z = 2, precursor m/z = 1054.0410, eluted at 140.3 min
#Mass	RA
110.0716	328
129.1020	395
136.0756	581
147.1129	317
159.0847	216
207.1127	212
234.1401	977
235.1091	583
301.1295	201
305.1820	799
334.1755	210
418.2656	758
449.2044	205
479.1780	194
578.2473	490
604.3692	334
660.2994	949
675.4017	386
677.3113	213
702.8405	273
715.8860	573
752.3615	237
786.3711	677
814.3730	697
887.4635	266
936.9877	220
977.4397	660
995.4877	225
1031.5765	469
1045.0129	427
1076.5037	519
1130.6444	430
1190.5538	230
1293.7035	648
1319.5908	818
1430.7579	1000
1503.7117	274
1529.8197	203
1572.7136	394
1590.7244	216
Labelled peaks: [(110.0716, "imm. H"), (129.1020, "y1-18"), (136.0756, "imm. Y"), (147.1129, "y1"), (207.1127, "a2"), (235.1091, "b2"), (301.1295, "internal-HY"), (305.1820, "y3"), (334.1755, "b3"), (418.2656, "y4"), (449.2044, "b4"), (578.2473, "b5"), (604.3692, "y6"), (660.2994, "b11(2+)"), (675.4017, "y7"), (677.3113, "b6"), (715.8860, "y13(2+)"), (752.3615, "b13(2+)"), (814.3730, "b7"), (887.4635, "y16(2+)"), (936.9877, "y17(2+)"), (977.4397, "b8"), (1031.5765, "y10"), (1076.5037, "b9"), (1130.6444, "y11"), (1190.5538, "b10"), (1293.7035, "y12"), (1319.5908, "b11"), (1430.7579, "y13"), (1503.7117, "b13"), (1529.8197, "y14"), (1572.7136, "b14-18"), (1590.7244, "b14")]
Rank 1: YAVDEVHYVNEIASVLASK
Certainty: high, 99%
PTMs: none; Formula: C95H147N23O31; Monoisotopic mass: 2106.0633 Da; Matched intensity: 83%; Precursor neutral mass: 2106.067 Da; Order taken from the database: Y1-A2, A17-S18

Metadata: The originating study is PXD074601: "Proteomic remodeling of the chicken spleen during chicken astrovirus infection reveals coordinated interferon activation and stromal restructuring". The sample was sourced from Gallus gallus. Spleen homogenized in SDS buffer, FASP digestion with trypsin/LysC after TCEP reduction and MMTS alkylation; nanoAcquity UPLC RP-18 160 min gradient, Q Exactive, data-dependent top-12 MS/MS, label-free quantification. Conditions of this sample: strain: specific-pathogen-free White Leghorn; material: spleen; time: 4 days post-infection. Cleaved with trypsin. The peptides were measured on Q Exactive.